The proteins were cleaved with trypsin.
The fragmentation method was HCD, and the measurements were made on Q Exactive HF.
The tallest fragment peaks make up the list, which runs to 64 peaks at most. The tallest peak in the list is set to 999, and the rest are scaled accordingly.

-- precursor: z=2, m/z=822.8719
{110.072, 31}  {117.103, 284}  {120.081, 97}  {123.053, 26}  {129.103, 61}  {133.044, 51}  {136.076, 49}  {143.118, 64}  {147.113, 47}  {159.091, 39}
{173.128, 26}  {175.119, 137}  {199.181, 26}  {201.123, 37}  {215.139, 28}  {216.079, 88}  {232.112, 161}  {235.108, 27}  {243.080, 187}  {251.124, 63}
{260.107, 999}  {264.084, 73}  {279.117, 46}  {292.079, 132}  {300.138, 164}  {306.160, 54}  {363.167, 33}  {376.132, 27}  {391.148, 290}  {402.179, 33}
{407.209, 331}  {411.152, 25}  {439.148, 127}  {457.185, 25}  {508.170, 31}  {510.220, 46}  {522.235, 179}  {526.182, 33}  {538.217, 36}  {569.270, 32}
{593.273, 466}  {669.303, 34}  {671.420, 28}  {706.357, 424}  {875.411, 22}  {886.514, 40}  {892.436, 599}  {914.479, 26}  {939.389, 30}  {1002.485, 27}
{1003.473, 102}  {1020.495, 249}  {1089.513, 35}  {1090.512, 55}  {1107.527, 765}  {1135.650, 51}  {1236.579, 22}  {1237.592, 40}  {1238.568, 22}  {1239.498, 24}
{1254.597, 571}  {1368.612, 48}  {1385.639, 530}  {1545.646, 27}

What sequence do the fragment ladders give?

From precursor m/z 822.8719 and charge 2+, the neutral mass comes to 1643.729 Da.

y series | from C-terminus | start H2O + H+ (19.018):
y1 175.119: +156.101 = R
y2 306.160: +131.041 = M
y3 407.209: +101.049 = T
y4 522.235: +115.026 = D
y5 593.273: +71.038 = A
y6 706.357: +113.084 = L/I
y7 892.436: +186.079 = W
y8 1020.495: +128.059 = Q
y9 1107.527: +87.032 = S
y10 1254.597: +147.070 = F
y11 1385.639: +131.042 = M
MH+ minus the last y ion: 259.10 = a gap, perhaps C(+57.02) + V, or M + Q

With a proton (1.007) as the starting point, the b ladder from the N-terminus reads:
b2 260.107: +259.100 = a gap, perhaps C(+57.02) + V, or M + Q
b3 391.148: +131.041 = M
b4 538.217: +147.069 = F
b 939.389: +401.172 = an open gap

Result: {259.100}MFSQWLADTMR, incomplete where a mass is shown. I and L are not distinguished.

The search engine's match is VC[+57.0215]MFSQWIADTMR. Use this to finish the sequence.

VC[+57.0215] accounts for the 259.100 gap (calc. 259.099).
Whole peptide: calculated 1643.726 Da, measured 1643.729.

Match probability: 0.99
Fragment assignments:
* 260.107 = b_2+
* 1107.527 = y_9+
* 892.436 = y_7+
* 1254.597 = y_10+
* 1385.639 = y_11+
* 593.273 = y_5+
* 706.357 = y_6+
* 407.209 = y_3+
* 391.148 = b_3+
* 1020.495 = y_8+
* 522.235 = y_4+
* 232.112 = a_2+
* 175.119 = y_1+
* 292.079 = int C[+57.0215]M
* 439.148 = int C[+57.0215]MF
* 1003.473 = y_8-NH3+
* 120.081 = Imm-F
* 264.084 = int C[+57.0215]M-CO
* 251.124 = int MF-CO
* 1090.512 = y_9-NH3+
* 306.160 = y_2+
* 133.044 = Imm-C(cam)
* 1368.612 = y_11-NH3+
* 510.220 = a_4+
* 279.117 = int MF
* 159.091 = Imm-W
* 538.217 = b_4+
* 1089.513 = y_9-H2O+
* 363.167 = int FSQ
* 402.179 = int SQW
* 526.182 = int C[+57.0215]MFS
* 939.389 = b_7+
* 1002.485 = y_8-H2O+
* 235.108 = int FS
* 875.411 = y_7-NH3+
* 1236.579 = y_10-H2O+